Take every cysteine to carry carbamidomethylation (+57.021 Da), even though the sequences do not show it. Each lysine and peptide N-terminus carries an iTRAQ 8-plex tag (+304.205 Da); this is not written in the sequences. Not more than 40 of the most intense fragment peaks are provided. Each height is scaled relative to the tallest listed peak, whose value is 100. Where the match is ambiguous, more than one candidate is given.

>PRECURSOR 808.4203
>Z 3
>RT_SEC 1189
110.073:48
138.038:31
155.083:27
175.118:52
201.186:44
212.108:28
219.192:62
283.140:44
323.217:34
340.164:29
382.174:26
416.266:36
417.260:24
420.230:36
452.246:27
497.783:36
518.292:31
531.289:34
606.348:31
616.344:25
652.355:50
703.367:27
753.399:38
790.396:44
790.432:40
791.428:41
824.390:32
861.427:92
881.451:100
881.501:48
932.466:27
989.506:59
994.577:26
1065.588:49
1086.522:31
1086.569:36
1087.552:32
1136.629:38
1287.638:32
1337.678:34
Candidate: M[Oxidation]TVTQLAASGGPGAASATDVAAR, probability 99%
Modifications: oxidation on M1 | Elemental formula: C93[13C]7H171N30[15N]O36S | Mass error: -1.6 ppm | Cleavages seen: 14 of 22 | From protein: RRM domain-containing protein (Ahy_B03g063115, A0A444ZWB2) | Residues: 144-166
Interpreted peaks:
ion	m/z
y1+	175.118
internal-GPGA	283.140
y4+	416.266
b1+	452.246
y5+	531.289
b3+	652.355
y7+	703.367
b4+	753.399
y8+	790.396
y9+	861.427
y10+	932.466
y11+	989.506
b7+	1065.588
y12+	1086.569
b8+	1136.629
y15+	1287.638
b11+	1337.678

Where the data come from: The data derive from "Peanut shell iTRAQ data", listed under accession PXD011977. Source organism: Arachis hypogaea. Conditions of this sample: run type: fraction series; material: shell; extract: high-pH reversed-phase peptide fraction; itraq channels: mixed treatment conditions. Protease for the digest: trypsin. Mass spectrometer: TripleTOF 5600.